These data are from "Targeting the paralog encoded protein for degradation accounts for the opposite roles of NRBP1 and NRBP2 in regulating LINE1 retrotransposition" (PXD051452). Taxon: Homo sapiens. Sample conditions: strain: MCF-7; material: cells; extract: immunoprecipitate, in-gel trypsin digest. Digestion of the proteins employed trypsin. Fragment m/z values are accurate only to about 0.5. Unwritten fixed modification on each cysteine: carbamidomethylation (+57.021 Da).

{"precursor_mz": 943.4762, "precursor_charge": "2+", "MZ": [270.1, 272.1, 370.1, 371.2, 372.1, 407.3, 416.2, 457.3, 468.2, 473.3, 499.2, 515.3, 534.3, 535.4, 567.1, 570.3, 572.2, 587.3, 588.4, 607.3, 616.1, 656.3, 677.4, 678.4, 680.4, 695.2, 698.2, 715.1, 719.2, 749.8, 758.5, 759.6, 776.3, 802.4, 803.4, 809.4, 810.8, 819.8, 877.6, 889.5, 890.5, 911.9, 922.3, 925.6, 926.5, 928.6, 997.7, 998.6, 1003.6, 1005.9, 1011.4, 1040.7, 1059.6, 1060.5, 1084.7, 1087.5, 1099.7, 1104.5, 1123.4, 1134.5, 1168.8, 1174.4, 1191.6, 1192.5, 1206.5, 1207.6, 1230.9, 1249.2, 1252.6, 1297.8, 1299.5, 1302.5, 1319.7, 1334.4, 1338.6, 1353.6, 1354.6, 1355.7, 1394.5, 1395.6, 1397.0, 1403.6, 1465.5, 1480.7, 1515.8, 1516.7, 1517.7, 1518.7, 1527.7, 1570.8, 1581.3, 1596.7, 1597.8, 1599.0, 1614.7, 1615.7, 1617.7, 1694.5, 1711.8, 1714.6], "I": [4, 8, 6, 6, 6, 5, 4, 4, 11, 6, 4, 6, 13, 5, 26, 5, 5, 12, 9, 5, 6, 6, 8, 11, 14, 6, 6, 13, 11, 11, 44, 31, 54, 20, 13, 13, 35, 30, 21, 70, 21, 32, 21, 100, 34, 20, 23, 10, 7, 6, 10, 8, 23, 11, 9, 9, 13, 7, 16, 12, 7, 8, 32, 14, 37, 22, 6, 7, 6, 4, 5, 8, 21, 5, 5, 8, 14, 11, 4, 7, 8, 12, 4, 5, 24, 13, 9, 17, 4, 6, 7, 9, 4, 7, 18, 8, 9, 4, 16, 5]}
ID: [+26.0157]-TENPVIM[+15.9949]GLSSQNGQLR
Match confidence: good, 90%
Lower-ranked matches: -
Modified residues: an acetaldehyde adduct on the N-terminus and oxidation on M7 | Monoisotopic mass: 1884.9364 Da | Mass error: +0.8 ppm | Bond coverage: 11 of 16 | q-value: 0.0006 | Observed mass: 1884.938 Da | Order taken from the database: T1-N3, G8-L9, S11-Q12, Q15-L16
Ion assignments: b3 = 371.2; y3 = 416.2; b4 = 468.2; y4 = 473.3; b5 = 567.1; y5-NH3 = 570.3; y5 = 587.3; b6 = 680.4; y14^2 = 758.5; y7 = 802.4; y7 13C = 803.4; b7-H2O = 809.4; y8 = 889.5; y8 13C = 890.5; b9 = 997.7; b9 13C = 998.6; y10 = 1059.6; y10 13C = 1060.5; b10 = 1084.7; y11 = 1206.5; y11 13C = 1207.6; b12 = 1299.5; y12 = 1319.7; b13-H2O = 1395.6; y14 = 1515.8; y14 13C = 1516.7; a15 = 1570.8; b16 = 1711.8